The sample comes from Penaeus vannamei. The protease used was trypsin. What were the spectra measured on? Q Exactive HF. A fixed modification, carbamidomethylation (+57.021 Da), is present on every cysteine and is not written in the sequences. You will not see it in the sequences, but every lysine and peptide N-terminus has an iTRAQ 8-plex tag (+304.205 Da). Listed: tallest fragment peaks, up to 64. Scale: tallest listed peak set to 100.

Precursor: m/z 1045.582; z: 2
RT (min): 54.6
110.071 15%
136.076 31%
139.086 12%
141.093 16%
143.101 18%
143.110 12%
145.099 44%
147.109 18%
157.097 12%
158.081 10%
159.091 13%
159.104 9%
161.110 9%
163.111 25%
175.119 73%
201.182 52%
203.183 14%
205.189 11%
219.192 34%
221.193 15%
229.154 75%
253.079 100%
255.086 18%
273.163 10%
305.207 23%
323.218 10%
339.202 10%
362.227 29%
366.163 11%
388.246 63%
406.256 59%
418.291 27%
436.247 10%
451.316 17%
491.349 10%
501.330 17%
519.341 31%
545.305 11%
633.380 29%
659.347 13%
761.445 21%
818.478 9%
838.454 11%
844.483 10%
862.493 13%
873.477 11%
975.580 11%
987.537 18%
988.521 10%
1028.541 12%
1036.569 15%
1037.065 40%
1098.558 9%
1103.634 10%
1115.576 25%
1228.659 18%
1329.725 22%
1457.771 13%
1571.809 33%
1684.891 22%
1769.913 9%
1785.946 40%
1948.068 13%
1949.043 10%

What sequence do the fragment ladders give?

The precursor is at m/z 1045.582, its charge is 2+, and its neutral mass is 2089.149 Da.

y ladder as read from the C-terminus, with water plus a proton (19.018) as the base:
y1 175.119: +156.101 = R
y 545.305: +370.186 = a stretch of undetermined residues
y 659.347: +114.042 = N
y 873.477: +214.130 = maybe L/I + T; order not shown
y 1115.576: +242.099 = maybe N + Q; order not shown
y 1228.659: +113.083 = L/I
y 1329.725: +101.066 = T
y 1457.771: +128.046 = Q
y 1571.809: +114.038 = N
y 1684.891: +113.082 = L/I
Delta (MH+ - last y): 405.27 = T with the terminal +304.21

b series, reading in from the N-terminus, initial value a proton (1.007):
b1 406.256: +405.249 = T with the terminal +304.21
b2 519.341: +113.085 = L/I
b3 633.380: +114.039 = N
b4 761.445: +128.065 = Q
b5 862.493: +101.048 = T
b6 975.580: +113.087 = L/I
b7 1103.634: +128.054 = Q

Given the precursor mass, the b ion at 1103.634 and the y ion at 873.477 break bonds that are 114.05 apart: N

The steps fix TLNQTLQN[214.130 Da]N[370.186 Da]R, where a mass stands for residues that they leave open. Mass does not tell L from I, so L stands for either.

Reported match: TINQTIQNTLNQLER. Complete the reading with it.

214.130 = TL (calculated 214.132)
370.186 = QLE (calculated 370.185)
The whole peptide comes to 2089.143 Da, against 2089.149 measured.

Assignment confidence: secure, 99%
What each peak is:
m/z 175.12: y1
m/z 406.26: b1
m/z 1037.07: p-NH3^2
m/z 1571.81: y13
m/z 519.34: b2
m/z 633.38: b3
m/z 1115.58: y9
m/z 1684.89: y14
m/z 1329.73: y11
m/z 761.45: b4
m/z 1228.66: y10
m/z 501.33: b2-H2O
m/z 1036.57: p-H2O^2
m/z 862.49: b5
m/z 1457.77: y12
m/z 659.35: y5
m/z 975.58: b6
m/z 545.31: y4
m/z 873.48: y7
m/z 844.48: b5-H2O
m/z 491.35: a2
m/z 1103.63: b7
m/z 1098.56: y9-NH3